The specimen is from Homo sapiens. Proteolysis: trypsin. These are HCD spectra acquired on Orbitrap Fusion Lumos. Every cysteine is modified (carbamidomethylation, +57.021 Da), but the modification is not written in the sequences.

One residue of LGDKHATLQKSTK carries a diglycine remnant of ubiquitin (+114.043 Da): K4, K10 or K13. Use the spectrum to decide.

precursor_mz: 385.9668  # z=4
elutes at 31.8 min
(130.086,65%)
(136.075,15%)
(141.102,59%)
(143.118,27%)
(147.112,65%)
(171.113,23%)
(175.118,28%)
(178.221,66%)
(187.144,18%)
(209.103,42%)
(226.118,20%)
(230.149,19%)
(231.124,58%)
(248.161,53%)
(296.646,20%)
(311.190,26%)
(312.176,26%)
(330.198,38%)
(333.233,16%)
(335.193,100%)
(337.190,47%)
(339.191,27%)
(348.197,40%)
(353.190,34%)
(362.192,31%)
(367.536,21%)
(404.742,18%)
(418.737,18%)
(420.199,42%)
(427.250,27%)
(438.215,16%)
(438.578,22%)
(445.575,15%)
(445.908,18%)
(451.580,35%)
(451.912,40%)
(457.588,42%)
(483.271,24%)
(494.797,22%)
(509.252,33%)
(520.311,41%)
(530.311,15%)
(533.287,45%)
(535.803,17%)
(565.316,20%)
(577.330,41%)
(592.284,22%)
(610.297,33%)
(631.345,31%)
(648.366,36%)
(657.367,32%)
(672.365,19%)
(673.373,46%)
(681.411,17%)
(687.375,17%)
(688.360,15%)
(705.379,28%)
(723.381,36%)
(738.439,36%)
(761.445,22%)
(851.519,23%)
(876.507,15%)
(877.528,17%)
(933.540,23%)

The site is K10, and the peptide is written LGDKHATLQK(gg)STK. Supporting ion data: y1 at 147.112, y2 at 248.161 and y3 at 335.193. Fit: K10, not K13. When tested against b7++ at 362.192, y4 at 577.330 and b7 at 723.381, the placement at K10 holds and the placement at K4 does not.

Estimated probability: 99%
Ion assignments:
130.086,y1-NH3
143.118,a2
147.112,y1
171.113,b2
230.149,y2-H2O
248.161,y2
335.193,y3
353.190,b7-H2O++
362.192,b7++
418.737,b8++
457.588,y11+++
533.287,b5-H2O
577.330,y4
687.375,y5-H2O
688.360,y5-NH3
705.379,y5
723.381,b7